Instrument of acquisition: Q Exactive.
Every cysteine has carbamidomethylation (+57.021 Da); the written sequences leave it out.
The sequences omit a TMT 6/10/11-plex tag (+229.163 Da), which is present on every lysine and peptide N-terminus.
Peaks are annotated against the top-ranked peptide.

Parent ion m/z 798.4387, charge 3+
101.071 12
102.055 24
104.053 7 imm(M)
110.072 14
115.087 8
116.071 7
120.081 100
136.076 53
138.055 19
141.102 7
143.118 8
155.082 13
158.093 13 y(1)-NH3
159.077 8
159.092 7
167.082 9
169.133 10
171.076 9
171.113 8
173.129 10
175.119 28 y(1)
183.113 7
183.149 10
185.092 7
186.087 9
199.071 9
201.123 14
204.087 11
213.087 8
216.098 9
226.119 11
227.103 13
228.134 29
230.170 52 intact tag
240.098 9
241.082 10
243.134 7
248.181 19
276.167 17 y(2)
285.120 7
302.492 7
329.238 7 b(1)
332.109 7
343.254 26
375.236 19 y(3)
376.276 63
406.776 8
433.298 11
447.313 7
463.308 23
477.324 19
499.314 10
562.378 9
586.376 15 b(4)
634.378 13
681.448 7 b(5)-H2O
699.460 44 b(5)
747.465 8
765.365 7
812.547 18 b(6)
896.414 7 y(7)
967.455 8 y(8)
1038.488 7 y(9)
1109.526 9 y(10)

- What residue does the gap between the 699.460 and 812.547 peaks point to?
  Gap of 113.087 observed, consistent with residue mass 113.084 for leucine or isoleucine (L/I).

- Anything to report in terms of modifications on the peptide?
  No modification to report.

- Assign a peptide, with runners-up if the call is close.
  {"VLGSILNASTVAAAMCMVVTR": "99%"}